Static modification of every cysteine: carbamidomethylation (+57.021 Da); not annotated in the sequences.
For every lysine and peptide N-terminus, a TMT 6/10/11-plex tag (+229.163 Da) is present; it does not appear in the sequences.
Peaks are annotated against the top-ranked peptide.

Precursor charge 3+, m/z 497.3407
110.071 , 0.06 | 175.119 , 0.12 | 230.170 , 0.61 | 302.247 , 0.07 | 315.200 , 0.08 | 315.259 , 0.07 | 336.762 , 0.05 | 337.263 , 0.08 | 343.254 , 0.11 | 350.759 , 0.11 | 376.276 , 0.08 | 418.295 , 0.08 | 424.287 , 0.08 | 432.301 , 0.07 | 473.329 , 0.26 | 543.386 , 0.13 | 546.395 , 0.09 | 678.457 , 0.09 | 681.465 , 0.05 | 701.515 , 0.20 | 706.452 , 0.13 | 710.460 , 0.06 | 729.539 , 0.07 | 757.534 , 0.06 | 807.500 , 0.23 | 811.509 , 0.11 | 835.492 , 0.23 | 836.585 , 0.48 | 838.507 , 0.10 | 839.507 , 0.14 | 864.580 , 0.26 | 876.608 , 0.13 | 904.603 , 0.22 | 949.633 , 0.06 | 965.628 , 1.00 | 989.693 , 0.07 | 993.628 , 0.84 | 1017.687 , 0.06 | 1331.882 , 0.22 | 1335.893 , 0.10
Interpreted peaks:
m/z 376.276: y1
m/z 473.329: y2
m/z 757.534: b3
m/z 904.603: b4
m/z 1017.687: b5
m/z 729.539: a3
m/z 876.608: a4
m/z 989.693: a5
m/z 230.170: intact tag
Top candidate: GKIFIPK (confidence 70%); GKLFLPK (confidence 15%)
The I/L forms fit the peaks equally well.
Precursor neutral mass: 1489.000 Da

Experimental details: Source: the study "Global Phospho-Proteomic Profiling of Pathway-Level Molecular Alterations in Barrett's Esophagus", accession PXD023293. Organism: Homo sapiens. Sample details: material: esophageal biopsy; multiplexed: Barrett's esophagus, paired adjacent normal and non-Barrett's control biopsies. The proteins underwent trypsin digestion. The peptides were measured on Q Exactive HF-X. These are deconvoluted peaks, so an ion of higher charge, the precursor included, can appear at its 1+ m/z.